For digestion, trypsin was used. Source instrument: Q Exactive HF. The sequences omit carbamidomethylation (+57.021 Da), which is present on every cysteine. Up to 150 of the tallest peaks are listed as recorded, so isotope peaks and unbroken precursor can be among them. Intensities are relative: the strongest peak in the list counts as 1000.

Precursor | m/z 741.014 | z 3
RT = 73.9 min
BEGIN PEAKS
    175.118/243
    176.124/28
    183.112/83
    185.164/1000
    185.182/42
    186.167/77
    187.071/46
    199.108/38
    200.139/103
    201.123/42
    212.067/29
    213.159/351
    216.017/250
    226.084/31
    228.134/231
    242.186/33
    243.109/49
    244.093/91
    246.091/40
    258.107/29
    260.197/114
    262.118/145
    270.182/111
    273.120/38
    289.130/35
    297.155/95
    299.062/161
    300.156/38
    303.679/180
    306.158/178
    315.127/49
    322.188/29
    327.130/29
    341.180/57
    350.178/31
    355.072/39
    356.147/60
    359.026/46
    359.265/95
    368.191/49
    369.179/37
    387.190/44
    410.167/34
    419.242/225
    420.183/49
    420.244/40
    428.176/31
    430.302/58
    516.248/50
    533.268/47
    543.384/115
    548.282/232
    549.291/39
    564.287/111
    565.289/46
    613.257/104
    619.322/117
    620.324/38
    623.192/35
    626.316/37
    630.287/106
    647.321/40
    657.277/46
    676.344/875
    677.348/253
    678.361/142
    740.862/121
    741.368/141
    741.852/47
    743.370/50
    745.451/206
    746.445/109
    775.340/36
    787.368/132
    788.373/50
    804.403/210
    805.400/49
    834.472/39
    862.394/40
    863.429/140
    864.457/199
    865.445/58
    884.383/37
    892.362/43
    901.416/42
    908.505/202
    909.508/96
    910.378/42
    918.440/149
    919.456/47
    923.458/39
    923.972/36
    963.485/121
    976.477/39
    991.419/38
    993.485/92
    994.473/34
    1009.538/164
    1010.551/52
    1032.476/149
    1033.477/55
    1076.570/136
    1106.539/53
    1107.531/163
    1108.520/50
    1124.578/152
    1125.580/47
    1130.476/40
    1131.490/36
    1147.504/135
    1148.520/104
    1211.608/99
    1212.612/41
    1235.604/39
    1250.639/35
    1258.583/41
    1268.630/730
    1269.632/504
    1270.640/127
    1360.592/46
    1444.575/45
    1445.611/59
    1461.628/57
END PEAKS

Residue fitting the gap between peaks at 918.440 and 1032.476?
Here the gap is 114.036, a match for asparagine (N) with its residue mass of 114.043.

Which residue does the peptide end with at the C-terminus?
Arginine [R].

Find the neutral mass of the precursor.
Subtract 1.00728 from the m/z and multiply the result by 3: 2220.020 Da.

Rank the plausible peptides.
LNSAFNIGEQDNNQGAELMR, very strong, 99%

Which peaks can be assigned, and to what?
175.12 [y1]; 176.12 [y1 13C]; 200.14 [a2]; 228.13 [b2]; 258.11 [int GAE]; 273.12 [int NSA]; 289.13 [y2-NH3]; 297.16 [b3-H2O]; 300.16 [int IGE]; 306.16 [y2]; 315.13 [int GEQ]; 368.19 [b4-H2O]; 369.18 [b4-NH3]; 419.24 [y3]; 420.24 [y3 13C]; 516.25 [b5-NH3]; 533.27 [b5]; 548.28 [y4]; 619.32 [y5]; 620.32 [y5 13C]; 630.29 [b6-NH3]; 647.32 [b6]; 676.34 [y6]; 677.35 [y6 13C]; 743.37 [b7-NH3]; 787.37 [y7-NH3]; 788.37 [y7-NH3 13C]; 804.40 [y7]; 805.40 [y7 13C]; 901.42 [y8-NH3]; 918.44 [y8]; 1032.48 [y9]; 1033.48 [y9 13C]; 1130.48 [y10-NH3]; 1147.50 [y10]; 1461.63 [y13]

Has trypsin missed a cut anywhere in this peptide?
Missed cleavages: none.

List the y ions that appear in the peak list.
y1, y2, y3, y4, y5, y6, y7, y8, y9, y10 and y13.

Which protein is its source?
Regulatory protein MsrR (IGS65_004160, A0AAX1K4H7), residues 248 to 267.

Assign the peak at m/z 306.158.
The peak at m/z 306.158 belongs to y2, i.e. the last 2 residues (MR), charge 1+.